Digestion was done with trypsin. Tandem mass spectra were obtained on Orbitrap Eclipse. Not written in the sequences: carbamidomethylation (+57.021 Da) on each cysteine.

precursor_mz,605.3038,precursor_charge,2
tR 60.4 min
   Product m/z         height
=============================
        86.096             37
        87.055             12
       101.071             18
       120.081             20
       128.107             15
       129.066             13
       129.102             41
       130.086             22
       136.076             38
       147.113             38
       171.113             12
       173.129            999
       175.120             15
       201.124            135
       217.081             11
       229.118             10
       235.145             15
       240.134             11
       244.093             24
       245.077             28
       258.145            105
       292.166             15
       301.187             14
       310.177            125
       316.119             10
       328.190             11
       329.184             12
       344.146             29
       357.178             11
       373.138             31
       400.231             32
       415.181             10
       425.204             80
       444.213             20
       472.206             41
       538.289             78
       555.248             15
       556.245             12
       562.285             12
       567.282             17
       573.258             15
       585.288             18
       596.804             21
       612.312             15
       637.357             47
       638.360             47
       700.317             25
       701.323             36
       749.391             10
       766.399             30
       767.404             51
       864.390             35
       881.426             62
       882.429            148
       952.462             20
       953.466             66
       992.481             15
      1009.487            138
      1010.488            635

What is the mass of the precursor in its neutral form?
Using (m/z − 1.00728) × 2, the mass is 1208.593 Da.

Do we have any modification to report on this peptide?
No.

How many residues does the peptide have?
It contains 11 residues.

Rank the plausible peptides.
SLGADEVLDYK - 0.99

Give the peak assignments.
y1: 147.11
y2: 310.18
y3: 425.20
y4: 538.29
y5: 637.36
y6: 766.40
y7: 881.43
y8: 952.46
y9: 1009.49
b2: 201.12
b3: 258.15
b4: 329.18
b5: 444.21
b6: 573.26
y1-H2O: 129.10
y1-NH3: 130.09
y2-H2O: 292.17
b3-H2O: 240.13
b6-H2O: 555.25
b9-H2O: 882.43
a2: 173.13
a4: 301.19
int. GA-CO: 101.07
int. GA: 129.07
int. LG: 171.11
int. DE-CO: 217.08
int. EV: 229.12
int. GAD: 244.09
int. DE: 245.08
int. VLD: 328.19
int. DEV: 344.15
int. LGAD: 357.18
int. GADE: 373.14
int. ADEV: 415.18
immonium L/I: 86.10
immonium Y: 136.08

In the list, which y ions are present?
y1, y2, y3, y4, y5, y6, y7, y8 and y9.

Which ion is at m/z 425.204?
For m/z 425.204, the assignment is y3: the last 3 residues (DYK), charge 1+.